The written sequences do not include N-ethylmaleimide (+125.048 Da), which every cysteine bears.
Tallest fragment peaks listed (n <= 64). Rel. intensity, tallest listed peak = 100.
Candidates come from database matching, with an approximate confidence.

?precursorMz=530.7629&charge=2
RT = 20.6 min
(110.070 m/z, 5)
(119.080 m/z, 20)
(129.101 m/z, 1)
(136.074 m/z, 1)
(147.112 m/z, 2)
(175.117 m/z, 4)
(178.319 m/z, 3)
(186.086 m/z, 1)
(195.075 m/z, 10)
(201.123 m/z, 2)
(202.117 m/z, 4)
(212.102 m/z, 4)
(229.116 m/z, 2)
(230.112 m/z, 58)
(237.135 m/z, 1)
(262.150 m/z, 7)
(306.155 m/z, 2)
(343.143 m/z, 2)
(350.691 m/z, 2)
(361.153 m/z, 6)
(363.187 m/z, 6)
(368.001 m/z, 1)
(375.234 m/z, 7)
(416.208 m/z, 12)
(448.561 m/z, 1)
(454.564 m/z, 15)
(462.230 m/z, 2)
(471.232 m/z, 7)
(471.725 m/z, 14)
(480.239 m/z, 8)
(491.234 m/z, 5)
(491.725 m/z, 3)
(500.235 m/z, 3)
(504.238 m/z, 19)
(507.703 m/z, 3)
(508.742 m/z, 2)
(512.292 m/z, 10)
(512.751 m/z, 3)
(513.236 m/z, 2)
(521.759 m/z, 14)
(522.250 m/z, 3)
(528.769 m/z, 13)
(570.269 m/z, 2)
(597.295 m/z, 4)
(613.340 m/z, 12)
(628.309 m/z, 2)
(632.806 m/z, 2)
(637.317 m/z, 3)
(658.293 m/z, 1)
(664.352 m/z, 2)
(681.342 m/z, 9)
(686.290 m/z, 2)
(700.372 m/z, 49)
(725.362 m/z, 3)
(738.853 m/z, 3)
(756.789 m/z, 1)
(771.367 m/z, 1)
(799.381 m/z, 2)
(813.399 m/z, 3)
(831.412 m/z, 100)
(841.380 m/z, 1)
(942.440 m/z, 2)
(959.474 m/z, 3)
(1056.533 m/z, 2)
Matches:
1. TQMSTHLSR (99%)
Modified residues: none
Precursor mass error: -1.8 ppm
Matched intensity: 69%
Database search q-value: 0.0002
Annotated peaks:
y1 175.117
y2 262.150
y3 375.234
y4 512.292
y5 613.340
y6 700.372
y6^2+ 350.691
y7 831.412
y7^2+ 416.208
y8 959.474
y8^2+ 480.239
b2 230.112
b3 361.153
b6 686.290
b7 799.381
y7-H2O 813.399
y8-NH3 942.440
y8-H2O^2+ 471.232
y8-NH3^2+ 471.725
b2-H2O 212.102
b3-H2O 343.143
a2 202.117
a6 658.293
prec-H2O^2+ 521.759
prec-NH3^2+ 522.250
int. LS 201.123
immonium H 110.070

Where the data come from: Species listed for the study: Yarrowia lipolytica and Rhodotorula toruloides. Experimental condition: strain: IFO0880; material: cells; method: label-free data-dependent acquisition, Orbitrap Fusion Lumos. The sample was digested using trypsin. Fragmentation was done with HCD.